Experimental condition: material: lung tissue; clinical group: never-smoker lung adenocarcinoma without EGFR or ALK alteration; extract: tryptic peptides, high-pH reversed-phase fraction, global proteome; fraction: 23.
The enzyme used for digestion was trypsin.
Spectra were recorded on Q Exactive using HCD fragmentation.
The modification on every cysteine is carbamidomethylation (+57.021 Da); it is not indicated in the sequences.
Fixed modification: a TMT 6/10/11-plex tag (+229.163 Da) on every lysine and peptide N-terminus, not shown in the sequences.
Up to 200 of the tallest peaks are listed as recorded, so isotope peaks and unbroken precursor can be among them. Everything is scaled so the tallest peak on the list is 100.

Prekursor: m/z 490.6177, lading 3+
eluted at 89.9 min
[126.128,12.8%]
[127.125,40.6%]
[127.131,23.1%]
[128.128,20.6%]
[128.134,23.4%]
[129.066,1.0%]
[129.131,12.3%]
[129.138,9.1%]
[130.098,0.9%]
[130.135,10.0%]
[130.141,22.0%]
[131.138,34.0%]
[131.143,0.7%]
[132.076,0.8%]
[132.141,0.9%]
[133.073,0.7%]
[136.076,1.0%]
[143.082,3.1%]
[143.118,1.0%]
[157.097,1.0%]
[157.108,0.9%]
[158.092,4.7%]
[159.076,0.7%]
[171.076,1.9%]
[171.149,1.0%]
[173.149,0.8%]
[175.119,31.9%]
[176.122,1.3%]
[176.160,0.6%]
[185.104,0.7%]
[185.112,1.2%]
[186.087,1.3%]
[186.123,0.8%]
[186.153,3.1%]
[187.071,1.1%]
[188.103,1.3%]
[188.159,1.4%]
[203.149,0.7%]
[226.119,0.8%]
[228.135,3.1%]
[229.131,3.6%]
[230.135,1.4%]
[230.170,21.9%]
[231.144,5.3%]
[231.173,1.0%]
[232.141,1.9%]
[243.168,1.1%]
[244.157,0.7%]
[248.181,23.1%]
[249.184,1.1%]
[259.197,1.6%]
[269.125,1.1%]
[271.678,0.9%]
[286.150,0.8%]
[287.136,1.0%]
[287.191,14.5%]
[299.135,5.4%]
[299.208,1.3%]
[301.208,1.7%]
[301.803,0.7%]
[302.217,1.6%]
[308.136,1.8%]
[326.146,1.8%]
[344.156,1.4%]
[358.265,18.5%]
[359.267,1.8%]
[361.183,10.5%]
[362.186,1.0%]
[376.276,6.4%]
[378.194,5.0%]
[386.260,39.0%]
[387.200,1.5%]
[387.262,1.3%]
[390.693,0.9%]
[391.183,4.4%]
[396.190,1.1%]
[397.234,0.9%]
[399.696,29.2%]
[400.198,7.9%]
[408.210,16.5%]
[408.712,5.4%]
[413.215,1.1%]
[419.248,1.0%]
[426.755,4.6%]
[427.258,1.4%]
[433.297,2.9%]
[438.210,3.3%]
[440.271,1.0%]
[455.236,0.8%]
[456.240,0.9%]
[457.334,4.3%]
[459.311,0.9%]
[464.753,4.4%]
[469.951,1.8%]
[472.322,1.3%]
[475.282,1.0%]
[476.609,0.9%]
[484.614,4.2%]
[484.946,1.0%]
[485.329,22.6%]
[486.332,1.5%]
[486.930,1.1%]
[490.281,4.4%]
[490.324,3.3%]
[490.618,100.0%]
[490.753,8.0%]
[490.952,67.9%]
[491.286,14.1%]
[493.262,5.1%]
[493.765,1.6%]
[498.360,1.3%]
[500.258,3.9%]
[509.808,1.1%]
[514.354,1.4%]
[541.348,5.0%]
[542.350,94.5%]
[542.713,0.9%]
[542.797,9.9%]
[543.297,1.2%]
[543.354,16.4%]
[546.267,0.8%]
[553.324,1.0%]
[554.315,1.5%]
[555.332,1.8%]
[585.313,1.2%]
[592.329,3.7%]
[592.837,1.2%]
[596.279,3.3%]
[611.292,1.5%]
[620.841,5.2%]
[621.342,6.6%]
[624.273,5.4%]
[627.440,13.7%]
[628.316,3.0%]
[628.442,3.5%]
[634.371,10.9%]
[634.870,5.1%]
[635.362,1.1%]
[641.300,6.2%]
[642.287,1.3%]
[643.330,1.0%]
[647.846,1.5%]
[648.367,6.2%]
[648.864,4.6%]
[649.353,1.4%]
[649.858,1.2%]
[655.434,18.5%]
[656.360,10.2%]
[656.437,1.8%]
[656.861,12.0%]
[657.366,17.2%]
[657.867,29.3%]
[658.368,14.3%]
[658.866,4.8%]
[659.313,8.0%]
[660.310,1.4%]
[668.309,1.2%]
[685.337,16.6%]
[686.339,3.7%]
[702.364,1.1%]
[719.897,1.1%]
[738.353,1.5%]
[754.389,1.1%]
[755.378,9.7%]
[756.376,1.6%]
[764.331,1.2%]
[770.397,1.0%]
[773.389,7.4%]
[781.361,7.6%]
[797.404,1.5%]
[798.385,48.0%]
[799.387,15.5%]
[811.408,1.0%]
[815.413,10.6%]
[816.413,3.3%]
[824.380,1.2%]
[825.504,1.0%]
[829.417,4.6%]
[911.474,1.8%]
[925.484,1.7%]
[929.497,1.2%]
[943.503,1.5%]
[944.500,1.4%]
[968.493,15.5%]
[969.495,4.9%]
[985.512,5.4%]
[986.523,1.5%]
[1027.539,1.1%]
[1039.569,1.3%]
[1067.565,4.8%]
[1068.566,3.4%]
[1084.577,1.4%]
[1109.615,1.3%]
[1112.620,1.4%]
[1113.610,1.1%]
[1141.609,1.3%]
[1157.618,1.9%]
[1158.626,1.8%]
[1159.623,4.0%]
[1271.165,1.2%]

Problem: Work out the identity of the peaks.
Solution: 175.119 [y1], 361.183 [y3], 702.364 [y6], 815.413 [y7], 408.210 [y7²⁺], 464.753 [y8²⁺], 985.512 [y9], 493.262 [y9²⁺], 1084.577 [y10], 542.797 [y10²⁺], 592.329 [y11²⁺], 287.191 [b1], 386.260 [b2], 485.329 [b3], 542.350 [b4], 655.434 [b5], 825.504 [b7], 555.332 [b9²⁺], 648.367 [b11²⁺], 157.108 [y1-H2O], 158.092 [y1-NH3], 286.150 [y2-H2O], 287.136 [y2-NH3], 344.156 [y3-NH3], 500.258 [y4-NH3], 628.316 [y5-NH3], 685.337 [y6-NH3], 797.404 [y7-H2O], 798.385 [y7-NH3], 399.696 [y7-NH3²⁺], 911.474 [y8-NH3], 456.240 [y8-NH3²⁺], 968.493 [y9-NH3], 1067.565 [y10-NH3], 259.197 [a1], 358.265 [a2], 457.334 [a3], 514.354 [a4], 627.440 [a5], 484.614 [p-H2O³⁺], 490.618 [p³⁺], 143.082 [internal-P(+15.99)G-CO], 157.097 [internal-VG], 159.076 [internal-GE-CO], 171.076 [internal-P(+15.99)G], 186.087 [internal-GQ], 187.071 [internal-GE], 299.135 [internal-P(+15.99)GQ], 455.236 [internal-P(+15.99)GQR], 641.300 [internal-P(+15.99)GQRGE], 230.170 [whole tag], 126.128 [reporter], 127.125 [reporter], 127.131 [reporter], 128.128 [reporter], 128.134 [reporter], 129.131 [reporter], 129.138 [reporter], 130.135 [reporter], 130.141 [reporter], 131.138 [reporter], 131.143 [reporter], 132.141 [reporter isotope], 176.122 [y1 isotope], 231.173 [whole tag isotope], 359.267 [a2 isotope], 362.186 [y3 isotope], 387.262 [b2 isotope], 400.198 [y7-NH3²⁺ isotope], 408.712 [y7²⁺ isotope], 484.946 [p-H2O³⁺ isotope], 486.332 [b3 isotope], 490.952 [p³⁺ isotope], 491.286 [p³⁺ 2nd isotope], 493.765 [y9²⁺ isotope], 543.297 [y10²⁺ isotope], 628.442 [a5 isotope], 648.864 [b11²⁺ isotope], 656.437 [b5 isotope], 686.339 [y6-NH3 isotope], 799.387 [y7-NH3 isotope], 816.413 [y7 isotope], 969.495 [y9-NH3 isotope], 986.523 [y9 isotope], 1068.566 [y10-NH3 isotope]

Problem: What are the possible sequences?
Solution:
1. GVVGLP(+15.99)GQRGER, 90%